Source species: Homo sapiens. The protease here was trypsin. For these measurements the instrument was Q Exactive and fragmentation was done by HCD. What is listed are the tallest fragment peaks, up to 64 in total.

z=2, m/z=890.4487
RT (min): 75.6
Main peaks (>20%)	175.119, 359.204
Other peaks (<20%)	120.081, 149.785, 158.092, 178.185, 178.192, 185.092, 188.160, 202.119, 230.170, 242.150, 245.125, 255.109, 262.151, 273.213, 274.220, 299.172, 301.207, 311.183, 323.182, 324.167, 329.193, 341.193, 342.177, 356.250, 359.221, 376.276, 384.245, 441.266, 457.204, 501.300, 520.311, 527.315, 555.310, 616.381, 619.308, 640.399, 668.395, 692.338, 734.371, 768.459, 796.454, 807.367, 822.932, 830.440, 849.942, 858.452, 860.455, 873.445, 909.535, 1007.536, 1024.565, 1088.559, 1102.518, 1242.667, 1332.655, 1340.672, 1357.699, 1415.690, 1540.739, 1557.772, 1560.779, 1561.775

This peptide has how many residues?
Number of residues: 14.

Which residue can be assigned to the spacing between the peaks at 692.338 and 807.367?
A gap of 115.029 fits aspartate (D), residue mass 115.027.

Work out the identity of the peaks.
175.12 [y1 +R], 262.15 [y2 +S], 359.20 [y3 +P], 692.34 [y6 +FAD], 807.37 [y7 +D], 1332.66 [y12], 301.21 [b1 +[TMT6plex]-A], 619.31 [b4 +M[Oxidation]GN], 860.46 [b6 +LQ], 1088.56 [b8 +ID], 158.09 [y1-NH3], 245.13 [y2-NH3], 341.19 [y3-H2O], 342.18 [y3-NH3], 457.20 [y4-NH3], 1415.69 [y13-CH4SO], 384.25 [b2-CH4SO], 441.27 [b3-CH4SO], 555.31 [b4-CH4SO], 668.40 [b5-CH4SO], 796.45 [b6-CH4SO], 909.54 [b7-CH4SO], 1024.57 [b8-CH4SO], 1242.67 [b10-CH4SO], 1357.70 [b11-CH4SO], 273.21 [a1], 858.45 [parent-CH4SO++], 185.09 [PS internal], 242.15 [LQ internal], 120.08 [F immonium], 230.17 [cleaved tag]

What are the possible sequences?
[TMT6plex]-AM[Oxidation]GNLQIDFADPSR
How sure: high

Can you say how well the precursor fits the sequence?
A theoretical m/z of 890.4485 puts the error at +0.2 ppm.

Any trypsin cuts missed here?
No, none.